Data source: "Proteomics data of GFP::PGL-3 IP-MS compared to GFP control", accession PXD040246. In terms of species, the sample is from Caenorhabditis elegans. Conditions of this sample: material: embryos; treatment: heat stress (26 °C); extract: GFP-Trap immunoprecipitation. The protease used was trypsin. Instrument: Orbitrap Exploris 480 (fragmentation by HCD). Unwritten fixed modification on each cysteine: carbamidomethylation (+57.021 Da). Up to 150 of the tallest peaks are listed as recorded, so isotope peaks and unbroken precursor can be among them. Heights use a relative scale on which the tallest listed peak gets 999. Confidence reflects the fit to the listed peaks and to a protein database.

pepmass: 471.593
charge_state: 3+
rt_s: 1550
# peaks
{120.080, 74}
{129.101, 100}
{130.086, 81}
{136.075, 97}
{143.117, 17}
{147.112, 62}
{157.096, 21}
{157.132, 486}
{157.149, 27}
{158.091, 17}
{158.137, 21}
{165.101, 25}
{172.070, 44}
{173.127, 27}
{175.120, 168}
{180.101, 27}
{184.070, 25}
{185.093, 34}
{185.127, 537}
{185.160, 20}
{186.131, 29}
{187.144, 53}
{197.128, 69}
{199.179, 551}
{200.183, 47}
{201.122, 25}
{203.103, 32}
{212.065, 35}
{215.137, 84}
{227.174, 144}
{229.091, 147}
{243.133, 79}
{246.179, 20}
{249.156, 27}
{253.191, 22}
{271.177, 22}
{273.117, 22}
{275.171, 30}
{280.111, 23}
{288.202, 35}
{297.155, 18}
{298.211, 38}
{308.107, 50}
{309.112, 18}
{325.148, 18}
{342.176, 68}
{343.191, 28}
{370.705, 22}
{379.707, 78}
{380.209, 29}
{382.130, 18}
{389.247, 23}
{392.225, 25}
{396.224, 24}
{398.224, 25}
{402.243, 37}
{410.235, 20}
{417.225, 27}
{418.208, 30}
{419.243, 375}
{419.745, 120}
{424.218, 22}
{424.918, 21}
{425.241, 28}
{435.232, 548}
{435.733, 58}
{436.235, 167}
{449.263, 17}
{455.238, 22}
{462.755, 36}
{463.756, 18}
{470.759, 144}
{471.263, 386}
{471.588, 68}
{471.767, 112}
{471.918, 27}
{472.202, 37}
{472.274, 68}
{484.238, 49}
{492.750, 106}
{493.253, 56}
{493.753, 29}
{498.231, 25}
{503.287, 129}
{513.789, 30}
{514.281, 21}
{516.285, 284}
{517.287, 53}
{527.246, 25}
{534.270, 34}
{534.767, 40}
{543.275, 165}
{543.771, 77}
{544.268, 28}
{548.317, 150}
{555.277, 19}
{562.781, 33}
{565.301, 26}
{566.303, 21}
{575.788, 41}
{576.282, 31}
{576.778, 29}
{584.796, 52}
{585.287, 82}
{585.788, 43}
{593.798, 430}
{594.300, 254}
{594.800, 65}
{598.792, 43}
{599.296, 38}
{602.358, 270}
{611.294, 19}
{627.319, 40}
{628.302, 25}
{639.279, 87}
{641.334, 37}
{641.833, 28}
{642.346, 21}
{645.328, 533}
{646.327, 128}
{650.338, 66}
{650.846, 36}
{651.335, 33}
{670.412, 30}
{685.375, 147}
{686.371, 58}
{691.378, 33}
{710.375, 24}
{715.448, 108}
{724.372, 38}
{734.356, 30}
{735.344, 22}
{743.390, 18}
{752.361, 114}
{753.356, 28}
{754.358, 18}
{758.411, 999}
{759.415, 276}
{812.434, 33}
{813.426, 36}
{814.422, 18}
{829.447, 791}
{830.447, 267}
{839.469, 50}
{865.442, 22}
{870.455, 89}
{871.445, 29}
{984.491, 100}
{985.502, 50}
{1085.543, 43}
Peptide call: LLTTNGQHIPYR
Posterior probability: 0.99
Modified residues: none
Share of listed intensity explained: 31%
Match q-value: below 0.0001
Source protein: Kinesin-like protein (bmk-1, G5ECF4)
Residues: 292-303
Organism: Caenorhabditis elegans
Observed mass: 1411.757 Da
Order not shown by the fragments: P10-Y11
Explained peaks: 136.075 immonium Y | 158.091 y1-NH3 | 175.120 y1 | 199.179 a2 | 200.183 a2 M+1 | 227.174 b2 | 273.117 int(TNG) | 343.191 y5++ | 417.225 y3-H2O | 418.208 y3-NH3 | 424.218 b8-H2O++ | 435.232 y3 | 436.235 y3 M+1 | 471.588 precursor+++ | 484.238 y8-NH3++ | 492.750 y8++ | 493.253 y8++ M+1 | 493.753 y8++ M+2 | 534.270 y9-H2O++ | 534.767 y9-NH3++ | 543.275 y9++ | 543.771 y9++ M+1 | 544.268 y9++ M+2 | 548.317 y4 | 584.796 y10-H2O++ | 585.287 y10-NH3++ | 585.788 y10-NH3++ M+1 | 593.798 y10++ | 594.300 y10++ M+1 | 594.800 y10++ M+2 | 641.334 y11-H2O++ | 641.833 y11-H2O++ M+1 | 650.338 y11++ | 685.375 y5 | 710.375 b7-H2O | 813.426 y6 | 814.422 y6 M+1 | 865.442 b8 | 870.455 y7 | 984.491 y8 | 985.502 y8 M+1 | 1085.543 y9